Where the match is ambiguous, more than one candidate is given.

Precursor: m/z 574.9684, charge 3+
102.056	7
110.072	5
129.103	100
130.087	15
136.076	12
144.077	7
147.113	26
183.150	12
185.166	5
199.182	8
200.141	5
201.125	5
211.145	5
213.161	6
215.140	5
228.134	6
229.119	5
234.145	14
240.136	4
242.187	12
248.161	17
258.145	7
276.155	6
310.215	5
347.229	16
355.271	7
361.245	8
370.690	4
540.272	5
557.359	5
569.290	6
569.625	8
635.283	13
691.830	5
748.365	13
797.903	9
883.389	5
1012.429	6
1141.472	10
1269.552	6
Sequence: KVLIKEENNDTYEK [99%]
Molecular formula: C75H123N19O27; Calculated monoisotopic mass: 1721.8836 Da; Mass error: -0.1 ppm; Backbone bonds with an ion: 10 of 13; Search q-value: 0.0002; Protein: ATP-dependent 6-phosphofructokinase (PF3D7_1128300, Q8II80); Residues: 31-44; Residues the ladder does not order: N8-D10, T11-Y12
Ions assigned: imm. E = 102.056 | y1-H2O = 129.103 | y1-NH3 = 130.087 | imm. Y = 136.076 | y1 = 147.113 | b2-NH3 = 211.145 | y2-H2O = 258.145 | y2 = 276.155 | int LIK = 355.271 | y4 = 540.272 | parent-NH3+++ = 569.290 | parent-NH3+++ isotope = 569.625 | y10++ = 635.283 | y11++ = 691.830 | y12++ = 748.365 | y13++ = 797.903 | y7 = 883.389 | y8 = 1012.429 | y9 = 1141.472 | y10 = 1269.552

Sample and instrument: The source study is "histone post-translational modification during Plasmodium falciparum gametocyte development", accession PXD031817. Source organism: Plasmodium falciparum 3D7. Saponin-released gametocytes lysed in Triton buffer; histones acid-extracted (0.25 M HCl), TCA-precipitated, separated by SDS-PAGE, three gel slices digested with trypsin, chymotrypsin or elastase; NanoAcquity nanoLC coupled to Q Exactive Plus Orbitrap MS/MS. Proteins were subjected to digestion with trypsin. MS instrument: Q Exactive Plus.